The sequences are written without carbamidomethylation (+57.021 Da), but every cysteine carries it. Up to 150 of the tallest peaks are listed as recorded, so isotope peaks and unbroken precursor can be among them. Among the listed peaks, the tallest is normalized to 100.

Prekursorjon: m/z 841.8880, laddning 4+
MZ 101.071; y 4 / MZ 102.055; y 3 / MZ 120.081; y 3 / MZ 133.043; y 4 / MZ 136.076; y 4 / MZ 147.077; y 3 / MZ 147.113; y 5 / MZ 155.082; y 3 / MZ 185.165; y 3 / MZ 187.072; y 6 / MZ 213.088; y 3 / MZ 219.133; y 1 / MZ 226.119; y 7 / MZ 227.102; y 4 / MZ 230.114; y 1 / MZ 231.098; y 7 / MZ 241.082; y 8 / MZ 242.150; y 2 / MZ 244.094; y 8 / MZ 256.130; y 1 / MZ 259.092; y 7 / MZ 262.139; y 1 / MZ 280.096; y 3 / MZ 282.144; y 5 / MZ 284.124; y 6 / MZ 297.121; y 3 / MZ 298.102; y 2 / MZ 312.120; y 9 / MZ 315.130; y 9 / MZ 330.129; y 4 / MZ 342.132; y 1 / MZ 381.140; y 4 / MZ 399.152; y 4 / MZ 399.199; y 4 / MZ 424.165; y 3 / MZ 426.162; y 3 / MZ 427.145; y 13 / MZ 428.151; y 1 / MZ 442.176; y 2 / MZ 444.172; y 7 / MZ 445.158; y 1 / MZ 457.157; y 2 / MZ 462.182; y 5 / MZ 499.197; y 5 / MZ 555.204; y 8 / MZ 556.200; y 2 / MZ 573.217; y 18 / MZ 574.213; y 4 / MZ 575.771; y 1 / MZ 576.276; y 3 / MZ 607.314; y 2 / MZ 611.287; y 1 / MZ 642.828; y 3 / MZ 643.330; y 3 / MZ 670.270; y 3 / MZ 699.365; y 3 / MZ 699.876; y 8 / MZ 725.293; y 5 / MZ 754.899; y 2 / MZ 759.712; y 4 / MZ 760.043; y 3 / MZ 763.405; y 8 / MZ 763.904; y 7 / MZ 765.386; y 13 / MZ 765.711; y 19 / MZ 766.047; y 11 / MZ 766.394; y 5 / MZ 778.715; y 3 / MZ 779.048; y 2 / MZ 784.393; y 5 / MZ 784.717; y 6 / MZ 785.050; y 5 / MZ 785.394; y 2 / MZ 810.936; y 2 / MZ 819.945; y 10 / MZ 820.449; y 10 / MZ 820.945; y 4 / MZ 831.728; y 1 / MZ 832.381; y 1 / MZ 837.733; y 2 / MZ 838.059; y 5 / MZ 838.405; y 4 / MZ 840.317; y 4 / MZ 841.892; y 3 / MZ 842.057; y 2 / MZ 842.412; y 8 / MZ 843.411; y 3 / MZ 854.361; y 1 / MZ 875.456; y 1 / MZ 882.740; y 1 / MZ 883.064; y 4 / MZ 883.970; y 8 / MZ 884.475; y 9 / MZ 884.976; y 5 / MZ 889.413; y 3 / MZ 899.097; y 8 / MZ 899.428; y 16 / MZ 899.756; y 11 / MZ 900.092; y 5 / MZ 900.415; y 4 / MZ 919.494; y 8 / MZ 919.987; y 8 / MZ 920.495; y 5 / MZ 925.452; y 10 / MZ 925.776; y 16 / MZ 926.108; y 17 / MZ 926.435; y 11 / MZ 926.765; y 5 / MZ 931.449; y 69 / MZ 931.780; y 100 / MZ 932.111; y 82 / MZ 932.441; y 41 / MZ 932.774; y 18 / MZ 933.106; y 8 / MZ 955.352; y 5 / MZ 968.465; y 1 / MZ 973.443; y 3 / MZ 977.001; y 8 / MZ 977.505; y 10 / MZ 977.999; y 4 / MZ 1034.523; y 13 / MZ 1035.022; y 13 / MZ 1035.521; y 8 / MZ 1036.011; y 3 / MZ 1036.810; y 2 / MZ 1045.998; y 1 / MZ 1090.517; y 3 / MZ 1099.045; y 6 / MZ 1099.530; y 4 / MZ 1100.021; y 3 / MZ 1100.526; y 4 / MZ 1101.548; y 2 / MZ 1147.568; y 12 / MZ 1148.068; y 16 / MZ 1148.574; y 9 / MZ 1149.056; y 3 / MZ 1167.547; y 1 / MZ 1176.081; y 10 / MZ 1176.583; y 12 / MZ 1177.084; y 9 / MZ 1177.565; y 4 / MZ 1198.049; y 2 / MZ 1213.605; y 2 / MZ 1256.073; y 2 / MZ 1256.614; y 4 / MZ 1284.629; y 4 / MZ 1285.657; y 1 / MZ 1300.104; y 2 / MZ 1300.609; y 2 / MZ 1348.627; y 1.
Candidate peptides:
* EEADQPPSCGPEDDAQLQLALSLSREEHDK - very high
Calculated mass: 3363.5161 Da
Error: +2.0 ppm
Explained intensity: 70%
Backbone bonds with an ion: 22 of 29
Organism: Homo sapiens
Neutral mass: 3363.523 Da
Order not shown by the fragments: P7-S8, L21-L23, S24-E27
Interpreted peaks: {"931.78": "y(25) 3+ isotope", "932.11": "y(25) 3+ 2nd isotope", "931.45": "y(25) 3+", "932.44": "y(25) 3+ 3rd isotope", "573.22": "b(5)", "899.43": "y(24) 3+ isotope", "1148.07": "y(20) 2+ isotope", "765.39": "y(20) 3+", "427.15": "b(4)-H2O", "1035.02": "y(18) 2+ isotope", "1034.52": "y(18) 2+", "1176.58": "y(21) 2+ isotope", "1147.57": "y(20) 2+", "899.76": "y(24) 3+ 2nd isotope", "819.95": "y(14) 2+", "1176.08": "y(21) 2+", "977.51": "y(17) 2+ isotope", "820.45": "y(14) 2+ isotope", "884.48": "y(15) 2+ isotope", "1148.57": "y(20) 2+ 2nd isotope", "1177.08": "y(21) 2+ 2nd isotope", "315.13": "int(ADQ)", "312.12": "b(3)-H2O", "883.97": "y(15) 2+", "241.08": "b(2)-H2O", "1035.52": "y(18) 2+ 2nd isotope", "244.09": "int(DQ)", "555.20": "b(5)-H2O", "977.00": "y(17) 2+", "899.10": "y(24) 3+", "919.49": "y(16) 2+", "763.41": "y(13) 2+", "444.17": "int(EADQ)", "226.12": "int(QP)", "231.10": "a(2)", "259.09": "b(2)", "763.90": "y(13) 2+ isotope", "187.07": "int(AD)", "284.12": "int(GPE)", "1099.05": "y(19) 2+", "784.39": "y(21) 3+", "884.98": "y(15) 2+ 2nd isotope", "900.09": "y(24) 3+ 3rd isotope", "282.14": "int(PPS)", "499.20": "int(PPSCG)", "147.11": "y(1)", "101.07": "Q immonium", "978.00": "y(17) 2+ 2nd isotope", "399.20": "y(3)", "900.42": "y(7)", "820.95": "y(14) 2+ 2nd isotope", "227.10": "int(PE)", "133.04": "C(cam) immonium", "399.15": "int(GPED)", "330.13": "b(3)", "1090.52": "y(19)-NH3 2+", "102.06": "a(1)", "699.37": "y(12) 2+", "643.33": "y(11) 2+ isotope", "642.83": "y(11) 2+", "670.27": "b(6)", "155.08": "int(GP)", "841.89": "precursor 4+", "242.15": "int(QL)", "837.73": "y(22) 3+", "556.20": "b(5)-NH3", "754.90": "y(13)-NH3 2+", "1213.61": "y(10)", "810.94": "y(14)-H2O 2+", "442.18": "int(PPSC)", "607.31": "y(10) 2+", "457.16": "int(PEDD)", "875.46": "y(15)-NH3 2+", "262.14": "y(2)", "445.16": "b(4)", "342.13": "int(PED)", "854.36": "b(8)", "428.15": "b(4)-H2O isotope", "1167.55": "y(21)-NH3 2+"}

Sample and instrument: The sample was obtained from Homo sapiens. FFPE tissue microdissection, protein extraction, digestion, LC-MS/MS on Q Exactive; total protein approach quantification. The sample: material: colorectal tissue, microdissected cells (FFPE); clinical group: adenoma. The peptides result from digestion with trypsin. Fragmentation by HCD.